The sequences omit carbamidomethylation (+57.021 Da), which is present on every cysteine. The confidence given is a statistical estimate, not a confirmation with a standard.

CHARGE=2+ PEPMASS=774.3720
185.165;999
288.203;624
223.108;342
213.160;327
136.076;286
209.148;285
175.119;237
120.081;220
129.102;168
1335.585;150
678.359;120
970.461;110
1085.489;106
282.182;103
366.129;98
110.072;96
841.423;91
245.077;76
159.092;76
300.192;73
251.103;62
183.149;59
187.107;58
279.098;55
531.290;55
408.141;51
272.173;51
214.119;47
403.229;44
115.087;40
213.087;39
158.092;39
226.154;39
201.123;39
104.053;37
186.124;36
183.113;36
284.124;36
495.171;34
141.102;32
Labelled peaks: 120.081 immonium F | 136.076 immonium Y | 158.092 y1-NH3 | 175.119 y1 | 185.165 a2 | 187.107 int VS | 213.160 b2 | 223.108 int SY-CO | 245.077 int DE | 251.103 int SY | 279.098 int YD | 282.182 b3-H2O | 288.203 y2 | 300.192 b3 | 366.129 int SYD | 403.229 y3 | 408.141 int YDE | 495.171 int SYDE | 531.290 y4 | 678.359 y5 | 841.423 y6 | 970.461 y7 | 1085.489 y8 | 1335.585 y10
Proposed peptide: LVSYDEYFQDLR (99%)
Mods: none
Calculated monoisotopic mass: 1546.7304 Da
Precursor mass error: -0.6 ppm
Explained intensity: 80%
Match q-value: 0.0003
Neutral mass: 1546.729 Da

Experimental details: The sample analysed here came from Macrostomum lignano. Experimental condition: strain: DV1. Proteolysis was carried out with trypsin. MS/MS on Q Exactive, fragmentation by HCD.